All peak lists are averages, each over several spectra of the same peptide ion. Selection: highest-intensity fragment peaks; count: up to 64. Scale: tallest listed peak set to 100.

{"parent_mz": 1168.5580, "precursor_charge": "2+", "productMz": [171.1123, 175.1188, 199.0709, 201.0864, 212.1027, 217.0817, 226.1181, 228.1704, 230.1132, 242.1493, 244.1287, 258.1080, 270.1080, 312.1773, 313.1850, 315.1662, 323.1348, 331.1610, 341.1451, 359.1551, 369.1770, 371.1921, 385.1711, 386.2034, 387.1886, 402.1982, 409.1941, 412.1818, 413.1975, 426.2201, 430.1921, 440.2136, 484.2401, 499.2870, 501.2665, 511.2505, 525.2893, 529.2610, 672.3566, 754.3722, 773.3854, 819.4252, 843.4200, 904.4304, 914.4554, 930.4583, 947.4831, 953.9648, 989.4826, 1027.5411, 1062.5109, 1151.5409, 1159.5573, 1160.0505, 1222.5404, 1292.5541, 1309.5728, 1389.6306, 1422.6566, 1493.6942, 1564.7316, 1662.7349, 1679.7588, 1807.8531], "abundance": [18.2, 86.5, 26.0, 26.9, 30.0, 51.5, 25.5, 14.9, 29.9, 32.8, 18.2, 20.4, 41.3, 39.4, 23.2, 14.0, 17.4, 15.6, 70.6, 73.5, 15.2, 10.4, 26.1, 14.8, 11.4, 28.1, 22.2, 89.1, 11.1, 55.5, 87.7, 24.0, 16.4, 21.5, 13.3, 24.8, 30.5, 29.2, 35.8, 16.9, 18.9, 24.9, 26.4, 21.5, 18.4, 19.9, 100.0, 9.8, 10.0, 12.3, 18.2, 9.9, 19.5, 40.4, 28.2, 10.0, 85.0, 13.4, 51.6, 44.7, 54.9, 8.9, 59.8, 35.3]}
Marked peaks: 175.1188 y1, 312.1773 y2, 426.2201 y3, 525.2893 y4, 672.3566 y5, 819.4252 y6, 947.4831 y7, 1062.5109 y8, 1222.5404 y9, 1309.5728 y10, 1422.6566 y11, 1493.6942 y12, 1564.7316 y13, 1679.7588 y14, 1807.8531 y15, 904.4304 y15^2+, 953.9648 y16^2+, 989.4826 y17^2+, 230.1132 b3, 359.1551 b4, 430.1921 b5, 529.2610 b6, 843.4200 b9, 914.4554 b10, 1027.5411 b11, 1389.6306 b14, 409.1941 y3-NH3, 930.4583 y7-NH3, 1292.5541 y10-NH3, 1662.7349 y14-NH3, 212.1027 b3-H2O, 341.1451 b4-H2O, 412.1818 b5-H2O, 511.2505 b6-H2O, 754.3722 b8-H2O, 331.1610 a4, 402.1982 a5, 501.2665 a6, 1159.5573 p-H2O^2+, 1160.0505 p-NH3^2+, 171.1123 internal-AV, 199.0709 internal-SE-H2O, 201.0864 internal-EA, 217.0817 internal-SE, 228.1704 internal-VK, 244.1287 internal-KD, 258.1080 internal-DAA, 315.1662 internal-KDA, 371.1921 internal-DAAL, 386.2034 internal-KDAA, 387.1886 internal-SEAV
Interpretation: AASEAVKDAALSC(cam)DQFFVNHR
Conf.: 99%
Mods: carbamidomethylation on C13
Formula: C100H154N30O33S
Calculated monoisotopic mass: 2335.1015 Da
Intensity explained: 86%
Bond coverage: 18 of 20
Order not shown by the fragments: A1-S3

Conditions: Sample: Escherichia coli. Tandem mass spectra were obtained by HCD.